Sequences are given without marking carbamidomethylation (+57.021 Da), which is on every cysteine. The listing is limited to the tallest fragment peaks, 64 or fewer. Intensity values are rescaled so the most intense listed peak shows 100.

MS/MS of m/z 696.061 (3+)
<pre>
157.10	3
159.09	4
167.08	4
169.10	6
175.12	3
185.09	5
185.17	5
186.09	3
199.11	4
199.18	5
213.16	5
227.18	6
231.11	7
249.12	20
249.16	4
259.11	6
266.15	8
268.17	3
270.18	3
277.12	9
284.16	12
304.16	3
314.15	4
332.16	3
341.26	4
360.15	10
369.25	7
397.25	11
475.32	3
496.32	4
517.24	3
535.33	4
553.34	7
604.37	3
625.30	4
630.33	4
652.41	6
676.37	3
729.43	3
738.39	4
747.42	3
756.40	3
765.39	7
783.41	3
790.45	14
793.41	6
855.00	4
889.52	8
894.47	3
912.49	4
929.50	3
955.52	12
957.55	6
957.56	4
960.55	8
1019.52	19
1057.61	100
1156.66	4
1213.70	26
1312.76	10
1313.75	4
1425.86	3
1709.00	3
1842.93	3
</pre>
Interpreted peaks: 1057.61 y(9), 1213.70 y(11), 249.12 a(2), 790.45 y(6), 284.16 internal PSV, 397.25 internal PSVL, 1312.76 y(12), 360.15 b(3)-H2O, 277.12 b(2), 960.55 y(8), 266.15 internal PSV-H2O, 889.52 y(7), 369.25 internal VLVG, 553.34 internal PSVLVG, 259.11 b(2)-H2O, 169.10 internal PA, 185.17 internal VL-CO, 213.16 internal VL, 185.09 internal PS, 912.49 b(9)-H2O, 159.09 imm W, 167.08 internal PS-H2O, 496.32 internal PSVLV, 199.11 internal TP, 855.00 y(16)++, 475.32 y(4), 270.18 internal LVG, 604.37 y(5), 756.40 b(7)-H2O, 1709.00 y(16), 268.17 internal VPA, 157.10 internal VG
Proposed sequence: EFTPSVLVGVPAVWETVKK [highly likely]
Formula: C99H156N22O27 | Matched intensity: 68% | Bond coverage: 10 of 18 | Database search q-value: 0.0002 | Protein: AMP-dependent synthetase/ligase domain-containing protein (SMACR_01764, A0A8S9A0U6) | Location: 362-380 | Protein's organism: Sordaria macrospora

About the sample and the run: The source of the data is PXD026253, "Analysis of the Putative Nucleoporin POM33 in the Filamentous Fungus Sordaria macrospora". The sample was prepared from Sordaria macrospora. Conditions of this sample: material: mycelium; medium: biomalt maize medium (BMM), liquid; time: 3 days growth; extract: anti-TagRFP-T pulldown, in-gel tryptic digest. Digestion: trypsin. The experiment used Q Exactive HF as its mass spectrometer. These are deconvoluted peaks, so an ion of higher charge, the precursor included, can appear at its 1+ m/z.